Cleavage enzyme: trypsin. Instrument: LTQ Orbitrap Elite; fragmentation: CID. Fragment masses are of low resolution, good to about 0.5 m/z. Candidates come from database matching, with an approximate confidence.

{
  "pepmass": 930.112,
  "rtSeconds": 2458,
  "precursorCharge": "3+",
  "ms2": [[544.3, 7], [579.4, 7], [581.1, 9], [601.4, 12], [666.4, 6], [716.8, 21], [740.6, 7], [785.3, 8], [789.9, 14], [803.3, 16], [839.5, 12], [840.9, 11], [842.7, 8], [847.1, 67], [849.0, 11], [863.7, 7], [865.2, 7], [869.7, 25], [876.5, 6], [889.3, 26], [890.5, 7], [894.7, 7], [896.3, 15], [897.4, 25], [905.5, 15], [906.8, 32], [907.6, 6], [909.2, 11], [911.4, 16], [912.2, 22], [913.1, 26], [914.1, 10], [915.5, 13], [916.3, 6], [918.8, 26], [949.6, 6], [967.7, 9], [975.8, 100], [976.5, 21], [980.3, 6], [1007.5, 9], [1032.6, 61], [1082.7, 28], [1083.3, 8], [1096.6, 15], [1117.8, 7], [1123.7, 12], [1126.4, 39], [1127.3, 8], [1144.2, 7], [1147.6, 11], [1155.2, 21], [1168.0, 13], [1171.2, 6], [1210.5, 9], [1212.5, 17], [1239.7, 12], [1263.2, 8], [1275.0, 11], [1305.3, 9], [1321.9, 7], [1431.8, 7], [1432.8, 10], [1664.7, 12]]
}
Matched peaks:
| m/z | ion |
|---|---|
| 544.3 | y5 |
| 601.4 | y6 |
| 906.8 | y9 |
| 1431.8 | y14 |
| 716.8 | y14(2+) |
| 789.9 | y15(2+) |
| 896.3 | y17(2+) |
| 975.8 | y19(2+) |
| 1082.7 | y21(2+) |
| 1126.4 | y22(2+) |
| 1212.5 | y24(2+) |
| 839.5 | b8 |
| 1096.6 | b11 |
| 1210.5 | b12 |
| 909.2 | b9-17 |
| 980.3 | b10-17 |
| 1664.7 | b16-18 |
| 876.5 | b17-18(2+) |
| 847.1 | y16(2+) or y25(3+) |
| 907.6 | y9 M+1 |
Suggested sequence: YSDN(+0.98)GSTLSAVNFPEVSLPAHGPNASR
Probability correct: 50%
Other possibilities: YSDNGSTLSAVN(+0.98)FPEVSLPAHGPNASR (10%)
These differ only in where the modification sits.